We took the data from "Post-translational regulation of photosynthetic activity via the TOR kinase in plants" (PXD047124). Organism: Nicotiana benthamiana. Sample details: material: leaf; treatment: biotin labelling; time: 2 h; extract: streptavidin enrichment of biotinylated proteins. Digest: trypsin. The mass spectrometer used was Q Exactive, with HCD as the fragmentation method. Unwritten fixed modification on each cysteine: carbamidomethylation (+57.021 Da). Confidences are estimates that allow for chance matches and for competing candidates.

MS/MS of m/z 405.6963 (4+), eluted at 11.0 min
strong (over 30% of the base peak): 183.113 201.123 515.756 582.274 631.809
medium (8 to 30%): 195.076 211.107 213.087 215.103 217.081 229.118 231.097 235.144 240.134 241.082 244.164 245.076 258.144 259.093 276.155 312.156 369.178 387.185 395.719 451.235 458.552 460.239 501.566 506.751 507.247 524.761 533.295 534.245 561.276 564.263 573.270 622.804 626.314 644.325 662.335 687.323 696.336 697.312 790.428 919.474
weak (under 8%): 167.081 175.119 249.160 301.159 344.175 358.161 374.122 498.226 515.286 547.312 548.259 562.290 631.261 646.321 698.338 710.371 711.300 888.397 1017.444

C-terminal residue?
Residue: lysine (K).

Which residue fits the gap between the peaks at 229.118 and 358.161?
Gap 129.043: glutamate (E), residue mass 129.043.

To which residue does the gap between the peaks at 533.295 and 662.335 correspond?
Gap: 129.040 | Match: glutamate (E) | Residue mass: 129.043

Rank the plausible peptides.
VEEVDEEKEKEEK
Match probability: 0.99
Could also be: n/a

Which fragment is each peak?
201.123 = a2, 211.107 = b2-H2O, 215.103 = int VD, 217.081 = int DE-CO, 229.118 = b2, 231.097 = int EE-CO, 241.082 = int EE-H2O, 245.076 = int DE, 258.144 = y2-H2O, 259.093 = int EE, 276.155 = y2, 358.161 = b3, 374.122 = int DEE, 387.185 = y3-H2O, 395.719 = y6++, 451.235 = y7-H2O++, 460.239 = y7++, 515.286 = y4-H2O, 515.756 = y8-H2O++, 524.761 = y8++, 533.295 = y4, 573.270 = y9-H2O++, 582.274 = y9++, 622.804 = y10-H2O++, 631.809 = y10++, 644.325 = y5-H2O, 662.335 = y5, 687.323 = y11-H2O++, 696.336 = y11++, 790.428 = y6, 919.474 = y7

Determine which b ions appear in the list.
b2 and b3.

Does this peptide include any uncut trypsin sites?
Missed after K8 and K10; count 2.

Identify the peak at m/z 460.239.
The peak at m/z 460.239 is the ion y7++, which here means the last 7 residues (EKEKEEK), charge 2+.

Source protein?
Heat shock cognate protein 80 (LOC104233418, A0A1U7X602, Nicotiana sylvestris), residues 234 to 246; it is shared, with other genes numbering 11.